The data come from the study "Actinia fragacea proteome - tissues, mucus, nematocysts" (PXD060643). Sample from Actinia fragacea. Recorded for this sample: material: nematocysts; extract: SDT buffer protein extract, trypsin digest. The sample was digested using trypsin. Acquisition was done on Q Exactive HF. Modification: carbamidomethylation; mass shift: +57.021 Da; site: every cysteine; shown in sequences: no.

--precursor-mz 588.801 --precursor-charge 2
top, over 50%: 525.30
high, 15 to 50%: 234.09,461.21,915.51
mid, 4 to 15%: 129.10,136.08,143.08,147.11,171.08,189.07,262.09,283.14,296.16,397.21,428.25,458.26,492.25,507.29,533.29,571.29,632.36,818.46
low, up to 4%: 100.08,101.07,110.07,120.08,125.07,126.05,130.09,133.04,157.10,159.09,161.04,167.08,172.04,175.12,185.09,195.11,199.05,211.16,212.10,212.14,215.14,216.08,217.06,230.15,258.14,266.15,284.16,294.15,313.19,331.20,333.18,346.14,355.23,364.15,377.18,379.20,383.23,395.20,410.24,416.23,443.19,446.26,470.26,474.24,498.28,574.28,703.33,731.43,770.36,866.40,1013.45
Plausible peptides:
  CTPSVVSLGEK [secure, 99%]
PTMs: only the fixed ones | Monoisotopic mass: 1175.5856 Da | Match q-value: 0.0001 | Observed mass: 1175.587 Da | Stretches of unproven order: C1-T2, G9-E10
Annotated peaks: [(915.51, "y_9"), (234.09, "a_2"), (428.25, "y_4-18"), (533.29, "y_5"), (129.10, "y_1-18"), (818.46, "y_8"), (262.09, "b_2"), (632.36, "y_6"), (458.26, "y_9^2"), (147.11, "y_1"), (731.43, "y_7"), (333.18, "y_3"), (284.16, "int. PSV"), (133.04, "a_1"), (446.26, "y_4"), (266.15, "int. PSV-18"), (383.23, "int. PSVV"), (130.09, "y_1-17"), (258.14, "y_2-18"), (470.26, "int. PSVVS")]